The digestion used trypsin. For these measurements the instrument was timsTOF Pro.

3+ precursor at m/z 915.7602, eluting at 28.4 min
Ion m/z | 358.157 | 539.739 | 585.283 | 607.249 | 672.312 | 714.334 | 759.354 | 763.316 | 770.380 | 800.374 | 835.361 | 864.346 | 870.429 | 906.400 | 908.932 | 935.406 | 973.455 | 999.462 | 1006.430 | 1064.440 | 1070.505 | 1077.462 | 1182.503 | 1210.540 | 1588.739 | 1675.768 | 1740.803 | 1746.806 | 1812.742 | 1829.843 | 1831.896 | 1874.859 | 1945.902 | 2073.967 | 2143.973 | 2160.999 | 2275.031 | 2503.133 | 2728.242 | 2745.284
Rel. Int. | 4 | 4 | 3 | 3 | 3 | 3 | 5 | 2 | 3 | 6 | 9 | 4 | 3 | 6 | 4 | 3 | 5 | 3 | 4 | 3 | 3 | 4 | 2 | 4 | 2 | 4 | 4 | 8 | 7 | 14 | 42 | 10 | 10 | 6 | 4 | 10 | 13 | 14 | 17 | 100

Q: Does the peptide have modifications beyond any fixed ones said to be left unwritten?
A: No, none.

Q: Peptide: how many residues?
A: 27 residues in total.

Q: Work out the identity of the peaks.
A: 607.249 -> y6; 864.346 -> y8 +EQ; 1006.430 -> y10 +AA; 1077.462 -> y11 +A; 759.354 -> y15++; 1588.739 -> y16 +A; 1675.768 -> y17 +S; 1746.806 -> y18 +A; 1874.859 -> y19 +Q; 1945.902 -> y20 +A; 973.455 -> y20++; 2073.967 -> y21 +Q; 2160.999 -> y22 +S; 2275.031 -> y23 +N; 2503.133 -> y25 +DL; 358.157 -> b3 +IED; 585.283 -> b5 +LN; 672.312 -> b6 +S; 800.374 -> b7 +Q; 999.462 -> b9 +AQ; 1070.505 -> b10 +A; 2143.973 -> y22-NH3

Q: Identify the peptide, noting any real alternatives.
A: IEDLNSQAQASAAQQLAAAEQAGAHDH
Est. probability: 99%

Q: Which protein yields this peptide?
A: Nascent polypeptide-associated complex subunit alpha (PDIGIT_LOCUS1399, A0A9W4XDZ3), residues 108 to 134.